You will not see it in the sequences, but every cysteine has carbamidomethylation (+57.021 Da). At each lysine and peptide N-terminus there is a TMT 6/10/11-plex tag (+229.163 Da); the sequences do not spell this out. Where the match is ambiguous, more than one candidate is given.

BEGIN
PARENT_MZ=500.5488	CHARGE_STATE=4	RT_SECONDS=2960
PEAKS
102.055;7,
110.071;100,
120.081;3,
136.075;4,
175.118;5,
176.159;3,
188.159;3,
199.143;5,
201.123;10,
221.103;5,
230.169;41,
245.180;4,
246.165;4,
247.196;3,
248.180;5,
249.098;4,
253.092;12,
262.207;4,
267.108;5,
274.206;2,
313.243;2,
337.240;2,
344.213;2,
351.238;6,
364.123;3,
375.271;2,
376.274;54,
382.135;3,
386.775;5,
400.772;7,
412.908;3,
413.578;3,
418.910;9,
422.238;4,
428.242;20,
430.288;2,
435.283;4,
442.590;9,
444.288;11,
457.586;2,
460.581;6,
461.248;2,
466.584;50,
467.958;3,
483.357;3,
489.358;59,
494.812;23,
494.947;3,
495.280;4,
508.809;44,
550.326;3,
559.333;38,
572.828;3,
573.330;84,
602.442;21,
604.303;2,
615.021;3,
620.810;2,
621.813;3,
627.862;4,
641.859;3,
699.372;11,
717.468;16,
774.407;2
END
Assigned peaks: 376.274 -> y1 +K | 489.358 -> y2 +L | 245.180 -> y2++ | 602.442 -> y3 +I | 717.468 -> y4 +D | 344.213 -> b1 +N | 351.238 -> b2++ +K | 400.772 -> b3++ +V | 444.288 -> b4++ +S | 508.809 -> b5++ +E | 573.330 -> b6++ +E | 641.859 -> b7++ +H | 428.242 -> b7+++ | 699.372 -> b8++ +D | 466.584 -> b8+++ | 435.283 -> b4-H2O++ | 249.098 -> EH-H2O internal | 253.092 -> HD internal | 267.108 -> EH internal | 364.123 -> EHD-H2O internal | 382.135 -> EHD internal | 102.055 -> immonium E | 110.071 -> immonium H | 230.169 -> whole tag
Best candidate: NKVSEEHDILK
Match probability: 99%
Runners-up: none
Calculated monoisotopic mass: 1998.1718 Da; Cleavages seen: 10 of 10; From protein: Hematopoietic lineage cell-specific protein (Hcls1, P49710); Protein positions: 59-69; Order taken from the database: none

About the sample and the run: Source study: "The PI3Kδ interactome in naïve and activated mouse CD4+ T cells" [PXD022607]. Species sampled: Mus musculus. Affinity purification of biotin-tagged PI3K p110δ from primary mouse CD4+ T cells, compared with control purifications from BirA-only mice, identifies the p110δ interactome. Purifications from unstimulated and TCR-stimulated cells were compared, and the interactome of naïve CD4+ T cells was compared with that of IL-2-expanded T cell blasts. Three independent experiments were TMT10plex-labelled and pooled. Recorded for this sample: material: CD4+ T cell blasts; extract: streptavidin affinity purification; mixed: p110δ-AviTag vs control pull-down, unstimulated vs TCR-stimulated. The digesting enzyme was trypsin. MS/MS on Q Exactive Plus, fragmentation by HCD.